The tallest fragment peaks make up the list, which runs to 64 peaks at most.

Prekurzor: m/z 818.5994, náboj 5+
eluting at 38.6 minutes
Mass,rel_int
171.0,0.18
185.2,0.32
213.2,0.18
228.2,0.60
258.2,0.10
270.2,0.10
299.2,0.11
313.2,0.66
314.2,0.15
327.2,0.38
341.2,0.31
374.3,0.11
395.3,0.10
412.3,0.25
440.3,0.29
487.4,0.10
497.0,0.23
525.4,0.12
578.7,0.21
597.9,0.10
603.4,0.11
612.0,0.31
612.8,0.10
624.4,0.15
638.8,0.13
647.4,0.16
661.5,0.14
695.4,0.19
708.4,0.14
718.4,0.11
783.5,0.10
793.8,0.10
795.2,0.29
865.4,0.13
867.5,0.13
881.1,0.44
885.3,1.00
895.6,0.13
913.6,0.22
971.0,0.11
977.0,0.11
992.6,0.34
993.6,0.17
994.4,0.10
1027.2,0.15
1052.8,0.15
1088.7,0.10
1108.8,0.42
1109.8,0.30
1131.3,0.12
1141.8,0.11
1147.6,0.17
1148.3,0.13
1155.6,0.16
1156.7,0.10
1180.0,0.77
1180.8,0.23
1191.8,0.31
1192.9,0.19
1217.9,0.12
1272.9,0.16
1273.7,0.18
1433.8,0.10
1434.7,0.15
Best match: LGGIVLPNDGQCHLENNVYTMSHYYDYPSIAHLVQK
Estimated probability: 0.99
Elemental formula: C183H274N48O55S2
Theoretical neutral mass: 4087.9561 Da
Error: +1.1 ppm
Cleavages seen: 14 of 35
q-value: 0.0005
Organism: Mus musculus
Peak labels: y30(3+) = 1180.0 | b3 = 228.2 | y18(2+) = 1108.8 | y9 = 992.6 | b4 = 341.2 | b5 = 440.3 | a5 = 412.3 | y9(2+) = 497.0 | y6 = 695.4 | y9 iso1 = 993.6 | y10 = 1155.6 | y5 = 624.4 | y14(2+) = 867.5 | y8 = 895.6 | a6 = 525.4 | y3 = 374.3 | y4 = 487.4 | y12 = 1433.8 | y10 iso1 = 1156.7 | y2-17 = 258.2

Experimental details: The sample was prepared from Mus musculus. Conditions of this sample: material: pancreatic cancer cells; genotype: wild type (parental); extract: cell surface biotinylation enrichment. The digest was prepared with trypsin. Mass spectrometer: Orbitrap Fusion Lumos. Fragmentation method: HCD. Fragment masses are of low resolution, good to about 0.5 m/z.